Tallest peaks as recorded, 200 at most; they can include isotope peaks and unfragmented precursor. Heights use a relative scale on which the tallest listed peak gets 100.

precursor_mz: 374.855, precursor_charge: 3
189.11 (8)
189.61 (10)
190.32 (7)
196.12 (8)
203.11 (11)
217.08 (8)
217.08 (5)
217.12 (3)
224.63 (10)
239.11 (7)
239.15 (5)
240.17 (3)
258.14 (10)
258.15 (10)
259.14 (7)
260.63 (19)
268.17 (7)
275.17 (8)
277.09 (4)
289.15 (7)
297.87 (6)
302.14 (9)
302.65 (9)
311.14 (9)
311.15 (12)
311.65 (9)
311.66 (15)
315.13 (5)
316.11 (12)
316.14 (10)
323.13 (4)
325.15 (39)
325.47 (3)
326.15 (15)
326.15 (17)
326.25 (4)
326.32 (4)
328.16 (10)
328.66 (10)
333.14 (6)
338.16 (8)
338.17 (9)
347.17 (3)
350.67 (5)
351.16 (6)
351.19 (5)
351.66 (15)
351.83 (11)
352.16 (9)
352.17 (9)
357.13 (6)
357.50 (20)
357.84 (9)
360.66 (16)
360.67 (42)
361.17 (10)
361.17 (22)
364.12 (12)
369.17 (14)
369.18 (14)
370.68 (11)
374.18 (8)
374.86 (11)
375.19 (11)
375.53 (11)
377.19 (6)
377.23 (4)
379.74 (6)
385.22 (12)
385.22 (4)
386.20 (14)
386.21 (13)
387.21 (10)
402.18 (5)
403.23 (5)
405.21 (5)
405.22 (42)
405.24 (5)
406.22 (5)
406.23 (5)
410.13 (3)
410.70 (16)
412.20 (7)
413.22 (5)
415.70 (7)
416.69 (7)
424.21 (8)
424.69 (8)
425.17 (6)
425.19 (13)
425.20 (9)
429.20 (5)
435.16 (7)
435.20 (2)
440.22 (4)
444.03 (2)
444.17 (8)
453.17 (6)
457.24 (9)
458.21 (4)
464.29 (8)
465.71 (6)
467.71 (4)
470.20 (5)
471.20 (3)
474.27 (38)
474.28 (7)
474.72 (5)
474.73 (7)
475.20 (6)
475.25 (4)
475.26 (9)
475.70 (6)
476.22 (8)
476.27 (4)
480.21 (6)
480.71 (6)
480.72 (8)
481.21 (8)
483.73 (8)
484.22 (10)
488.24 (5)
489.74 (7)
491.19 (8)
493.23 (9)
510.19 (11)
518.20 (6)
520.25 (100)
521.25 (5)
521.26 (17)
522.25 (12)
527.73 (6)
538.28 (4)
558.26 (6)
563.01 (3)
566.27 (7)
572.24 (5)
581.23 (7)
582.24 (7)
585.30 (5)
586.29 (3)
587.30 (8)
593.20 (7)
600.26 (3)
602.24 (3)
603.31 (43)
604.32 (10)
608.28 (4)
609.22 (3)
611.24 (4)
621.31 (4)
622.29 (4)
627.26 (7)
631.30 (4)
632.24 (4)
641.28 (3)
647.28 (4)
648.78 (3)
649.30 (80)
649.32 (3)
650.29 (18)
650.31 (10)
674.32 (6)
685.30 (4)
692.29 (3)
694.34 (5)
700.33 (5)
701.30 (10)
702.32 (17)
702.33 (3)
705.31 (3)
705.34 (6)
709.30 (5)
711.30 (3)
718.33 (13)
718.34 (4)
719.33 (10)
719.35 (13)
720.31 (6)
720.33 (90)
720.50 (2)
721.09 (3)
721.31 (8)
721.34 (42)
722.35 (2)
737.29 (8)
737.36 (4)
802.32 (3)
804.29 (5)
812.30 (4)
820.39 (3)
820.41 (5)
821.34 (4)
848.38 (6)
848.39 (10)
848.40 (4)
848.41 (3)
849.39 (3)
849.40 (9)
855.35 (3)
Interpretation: not identified
Neutral mass: 1121.543 Da

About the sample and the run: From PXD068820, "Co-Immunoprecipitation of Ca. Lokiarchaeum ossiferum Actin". In terms of species, the sample is from Candidatus Lokiarchaeum ossiferum. Proteins were subjected to digestion with trypsin. The instrument used was timsTOF HT.